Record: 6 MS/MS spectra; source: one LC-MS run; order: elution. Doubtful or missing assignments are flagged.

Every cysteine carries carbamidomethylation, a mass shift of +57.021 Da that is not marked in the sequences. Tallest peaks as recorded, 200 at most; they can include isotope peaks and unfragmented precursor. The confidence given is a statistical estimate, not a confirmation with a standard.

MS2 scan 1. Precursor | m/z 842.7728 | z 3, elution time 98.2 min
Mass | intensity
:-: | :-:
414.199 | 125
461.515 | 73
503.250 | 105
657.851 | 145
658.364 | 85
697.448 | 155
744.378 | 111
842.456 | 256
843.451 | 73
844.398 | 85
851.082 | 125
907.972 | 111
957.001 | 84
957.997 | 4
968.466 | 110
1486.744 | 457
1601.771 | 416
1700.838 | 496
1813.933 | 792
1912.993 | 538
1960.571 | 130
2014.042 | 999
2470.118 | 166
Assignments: 697.448 (y6+) | 657.851 (y11++) | 1486.744 (y13+ +GD) | 1601.771 (y14+ +N(deam)) | 1700.838 (y15+ +V) | 1813.933 (y16+ +I) | 1912.993 (y17+ +V) | 957.001 (y17++) | 2014.042 (y18+ +T) | 414.199 (b4+)
Possible identities:
- LGENVTVIVN(deam)GDITQCDLPRGVR: fairly confident
Molecular formula: C106H180N32O37S

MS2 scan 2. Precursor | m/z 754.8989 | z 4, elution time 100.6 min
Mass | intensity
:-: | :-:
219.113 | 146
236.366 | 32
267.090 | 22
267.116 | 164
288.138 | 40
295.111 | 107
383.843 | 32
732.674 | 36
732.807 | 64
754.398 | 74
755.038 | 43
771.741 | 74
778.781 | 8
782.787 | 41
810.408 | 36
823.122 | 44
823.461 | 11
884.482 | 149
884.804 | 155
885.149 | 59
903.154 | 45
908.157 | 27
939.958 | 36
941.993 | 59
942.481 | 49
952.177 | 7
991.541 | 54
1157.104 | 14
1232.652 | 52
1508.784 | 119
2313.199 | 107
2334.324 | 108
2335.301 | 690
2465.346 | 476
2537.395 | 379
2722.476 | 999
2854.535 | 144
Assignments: 2335.301 (y24+) | 2537.395 (y26+ +AM) | 884.482 (y27+++ +N) | 2722.476 (y28+ +A) | 908.157 (y28+++) | 295.111 (b2+ +YM) | 267.116 (a2+) | 1508.784 (p++)
Possible identities:
- YMANAMGPEGVRVN(deam)AISAGPIRTLAASGIK: doubtful
- YMAN(deam)AMGPEGVRVNAISAGPIRTLAASGIK: doubtful

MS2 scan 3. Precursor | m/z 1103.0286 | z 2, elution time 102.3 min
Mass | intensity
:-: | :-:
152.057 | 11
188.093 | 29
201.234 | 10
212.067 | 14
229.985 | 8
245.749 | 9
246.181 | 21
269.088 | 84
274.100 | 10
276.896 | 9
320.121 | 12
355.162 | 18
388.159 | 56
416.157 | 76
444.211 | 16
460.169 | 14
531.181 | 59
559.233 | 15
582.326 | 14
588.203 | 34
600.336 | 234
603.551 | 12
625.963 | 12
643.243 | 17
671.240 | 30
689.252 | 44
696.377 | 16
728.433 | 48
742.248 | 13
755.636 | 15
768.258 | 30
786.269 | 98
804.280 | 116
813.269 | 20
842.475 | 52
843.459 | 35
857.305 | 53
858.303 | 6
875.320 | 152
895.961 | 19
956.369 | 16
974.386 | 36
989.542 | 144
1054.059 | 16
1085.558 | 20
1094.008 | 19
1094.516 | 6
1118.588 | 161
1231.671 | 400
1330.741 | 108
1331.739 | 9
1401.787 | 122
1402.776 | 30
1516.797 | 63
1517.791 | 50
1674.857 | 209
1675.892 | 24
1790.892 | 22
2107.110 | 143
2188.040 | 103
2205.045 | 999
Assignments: 246.181 (y2+ +VK) | 600.336 (y5+ +PEQ) | 728.433 (y6+ +K) | 842.475 (y7+ +N) | 989.542 (y8+ +F) | 1118.588 (y9+ +E) | 1231.671 (y10+ +L) | 1330.741 (y11+ +V) | 1401.787 (y12+ +A) | 1516.797 (y13+ +D) | 1674.857 (y15+ +GT) | 212.067 (b2+ +N(-nh3)N) | 269.088 (b3+ +G) | 416.157 (b4+ +F) | 531.181 (b5+ +D) | 588.203 (b6+ +G) | 689.252 (b7+ +T) | 804.280 (b8+ +D) | 875.320 (b9+ +A) | 974.386 (b10+ +V) | 582.326 (y5-H2O+) | 671.240 (b7-H2O+) | 786.269 (b8-H2O+) | 857.305 (b9-H2O+) | 956.369 (b10-H2O+) | 388.159 (a4+) | 2205.045 (p+) | 355.162 (internal PEQ) | 858.303 (b9-H2O+ M+1) | 1331.739 (y11+ M+1) | 1517.791 (y13+ M+1)
Possible identities:
- N(-nh3)NGFDGTDAVLEFNKPEQVK: doubtful
- NN(-nh3)GFDGTDAVLEFNKPEQVK: doubtful

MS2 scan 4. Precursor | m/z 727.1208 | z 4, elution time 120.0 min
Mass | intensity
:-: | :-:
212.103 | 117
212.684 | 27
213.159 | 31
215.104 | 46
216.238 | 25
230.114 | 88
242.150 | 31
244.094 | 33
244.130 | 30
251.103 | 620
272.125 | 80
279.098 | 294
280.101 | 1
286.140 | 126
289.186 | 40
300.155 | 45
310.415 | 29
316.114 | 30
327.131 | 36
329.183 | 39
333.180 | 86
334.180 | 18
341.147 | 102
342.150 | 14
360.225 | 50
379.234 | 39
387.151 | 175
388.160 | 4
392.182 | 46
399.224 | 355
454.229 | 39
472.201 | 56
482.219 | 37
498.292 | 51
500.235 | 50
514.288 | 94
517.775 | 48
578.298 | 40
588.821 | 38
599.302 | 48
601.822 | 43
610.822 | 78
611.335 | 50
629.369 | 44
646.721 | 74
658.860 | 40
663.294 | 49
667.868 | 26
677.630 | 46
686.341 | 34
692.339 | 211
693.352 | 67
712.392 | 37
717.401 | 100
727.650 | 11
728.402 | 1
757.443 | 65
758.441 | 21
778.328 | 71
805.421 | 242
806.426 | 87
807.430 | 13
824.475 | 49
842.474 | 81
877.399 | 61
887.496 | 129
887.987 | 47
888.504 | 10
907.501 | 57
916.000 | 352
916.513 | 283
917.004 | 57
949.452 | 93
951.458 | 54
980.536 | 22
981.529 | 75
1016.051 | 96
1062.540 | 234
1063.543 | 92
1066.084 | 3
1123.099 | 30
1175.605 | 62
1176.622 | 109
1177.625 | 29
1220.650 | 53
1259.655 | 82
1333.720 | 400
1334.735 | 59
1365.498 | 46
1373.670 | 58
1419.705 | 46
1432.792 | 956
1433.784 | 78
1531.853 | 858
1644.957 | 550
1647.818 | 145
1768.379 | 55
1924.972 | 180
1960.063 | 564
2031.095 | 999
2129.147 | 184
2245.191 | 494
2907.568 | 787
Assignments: 289.186 (y3+ +AAK) | 360.225 (y4+ +A) | 578.298 (y6+ +SM) | 692.339 (y7+ +N) | 805.421 (y8+ +L) | 1373.670 (y13+) | 242.150 (b2+ +LQ) | 949.452 (b7+) | 1062.540 (b8+ +L) | 806.426 (y8+ M+1) | 807.430 (y8+ M+2) | 1063.543 (b8+ M+1)
Possible identities:
- LQQYREMLIADGIDPNELLNSMAAAK picked at isotope +1: fairly confident
Molecular formula: C125H206N34O41S2

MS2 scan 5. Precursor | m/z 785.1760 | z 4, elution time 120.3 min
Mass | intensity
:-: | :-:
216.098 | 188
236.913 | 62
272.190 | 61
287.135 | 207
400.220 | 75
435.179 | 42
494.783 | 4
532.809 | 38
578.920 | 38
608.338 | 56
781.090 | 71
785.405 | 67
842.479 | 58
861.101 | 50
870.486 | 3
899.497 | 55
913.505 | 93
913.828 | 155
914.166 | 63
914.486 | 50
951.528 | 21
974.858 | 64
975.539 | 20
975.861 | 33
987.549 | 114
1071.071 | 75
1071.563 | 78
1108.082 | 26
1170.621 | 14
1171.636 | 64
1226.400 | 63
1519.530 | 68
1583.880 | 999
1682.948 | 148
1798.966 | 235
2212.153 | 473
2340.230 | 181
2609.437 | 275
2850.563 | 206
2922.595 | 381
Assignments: 272.190 (y4++) | 987.549 (y8+) | 608.338 (y10++ +ID) | 1583.880 (y14+) | 1682.948 (y15+ +V) | 899.497 (y16++ +D) | 1071.071 (y19++ +N(deam)DI) | 2212.153 (y20+ +A) | 2340.230 (y21+ +K) | 1170.621 (y21++) | 2609.437 (y24+ +GLV) | 870.486 (y24+++) | 913.505 (y25+++ +E) | 2922.595 (y27+ +AI) | 974.858 (y27+++) | 216.098 (b2+ +SQ) | 287.135 (b3+ +A) | 400.220 (b4+ +I)
Possible identities:
- SQAIEGLVKAN(deam)DIDVPSALIDSEIDVLRR: fairly confident
Molecular formula: C135H229N37O48

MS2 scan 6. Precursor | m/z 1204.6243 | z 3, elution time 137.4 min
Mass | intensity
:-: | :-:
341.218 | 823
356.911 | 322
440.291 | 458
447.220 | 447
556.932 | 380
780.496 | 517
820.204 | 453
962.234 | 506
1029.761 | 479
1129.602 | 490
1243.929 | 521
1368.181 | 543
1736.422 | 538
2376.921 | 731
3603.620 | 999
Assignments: 447.220 (y4+) | 341.218 (b3+ +IVQ) | 440.291 (b4+ +V) | 780.496 (b8+)
Possible identities:
- IVQVIGAVVDVEFPQDAVPRVYDALEVQN(deam)GNEK: tentative

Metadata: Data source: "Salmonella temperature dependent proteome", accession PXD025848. The analysed material came from Salmonella enterica subsp. enterica serovar Typhimurium str. 14028S. Sample conditions: strain: 14028s (NCTC 12023); genotype: wild type; material: whole cell lysate; treatment: growth temperature 20 °C; medium: LB medium. Protease used: trypsin. What were the spectra measured on? Q Exactive.